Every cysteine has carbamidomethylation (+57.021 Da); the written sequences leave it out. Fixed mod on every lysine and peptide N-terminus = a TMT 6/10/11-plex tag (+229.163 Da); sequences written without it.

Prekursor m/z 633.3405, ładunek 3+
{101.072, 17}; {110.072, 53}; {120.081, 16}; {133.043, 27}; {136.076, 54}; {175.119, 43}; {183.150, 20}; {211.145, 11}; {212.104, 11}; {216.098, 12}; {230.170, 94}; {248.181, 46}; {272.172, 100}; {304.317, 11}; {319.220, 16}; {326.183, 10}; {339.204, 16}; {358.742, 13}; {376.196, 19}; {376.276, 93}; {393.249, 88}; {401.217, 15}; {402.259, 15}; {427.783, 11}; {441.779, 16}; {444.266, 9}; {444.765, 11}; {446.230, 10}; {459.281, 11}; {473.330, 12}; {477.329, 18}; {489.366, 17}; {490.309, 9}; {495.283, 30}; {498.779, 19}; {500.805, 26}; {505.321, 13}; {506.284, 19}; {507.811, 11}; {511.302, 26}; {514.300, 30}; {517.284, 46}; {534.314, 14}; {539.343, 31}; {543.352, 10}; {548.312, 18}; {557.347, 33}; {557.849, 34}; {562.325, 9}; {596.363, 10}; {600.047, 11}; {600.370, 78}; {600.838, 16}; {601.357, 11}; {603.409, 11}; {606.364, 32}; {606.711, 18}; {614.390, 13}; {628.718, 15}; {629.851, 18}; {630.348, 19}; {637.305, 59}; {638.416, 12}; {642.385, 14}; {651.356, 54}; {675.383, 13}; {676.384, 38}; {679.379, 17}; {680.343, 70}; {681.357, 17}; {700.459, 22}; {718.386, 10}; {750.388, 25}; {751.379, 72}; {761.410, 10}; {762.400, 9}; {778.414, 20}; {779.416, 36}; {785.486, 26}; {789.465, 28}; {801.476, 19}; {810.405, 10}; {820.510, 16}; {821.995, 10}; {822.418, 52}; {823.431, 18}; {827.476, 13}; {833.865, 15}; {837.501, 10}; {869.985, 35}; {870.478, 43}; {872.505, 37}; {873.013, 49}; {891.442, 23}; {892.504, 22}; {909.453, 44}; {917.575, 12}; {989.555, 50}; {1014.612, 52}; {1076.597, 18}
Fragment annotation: 175.119 [y1 +R] | 272.172 [y2 +P] | 401.217 [y3 +E] | 514.300 [y4 +L] | 651.356 [y5 +H] | 326.183 [y5^2+] | 779.416 [y6 +Q] | 892.504 [y7 +L] | 989.555 [y8 +P] | 495.283 [y8^2+] | 1076.597 [y9 +S] | 517.284 [b3 +DTA] | 680.343 [b4 +Y] | 751.379 [b5 +A] | 822.418 [b6 +A] | 909.453 [b7 +S] | 761.410 [y6-18] | 762.400 [y6-17] | 600.838 [y11-18^2+] | 891.442 [b7-18] | 339.204 [PLQ internal] | 718.386 [PLQHLE internal] | 101.072 [imm(Q)] | 110.072 [imm(H)] | 136.076 [imm(Y)] | 230.170 [tag ion]
Leading candidate: DTAYAASPLQHLEPR
Conf.: 0.99
Runners-up: none found
PTMs: only the fixed ones
Calculated monoisotopic mass: 1896.9897 Da
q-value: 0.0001
Protein: RIKEN cDNA B630019K06 gene (Fbxl17l1, A0ABK0LW38)
Protein positions: 90-104
Species: Rattus norvegicus
Precursor neutral mass: 1897.000 Da

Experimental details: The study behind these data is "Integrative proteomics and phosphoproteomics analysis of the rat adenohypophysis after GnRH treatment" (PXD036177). The sample was prepared from Rattus norvegicus. Sample conditions: material: adenohypophysis; multiplexed conditions: negative control and GnRH (gonadorelin) treated. Protein cleavage by trypsin. Spectra were recorded on Q Exactive HF using HCD fragmentation.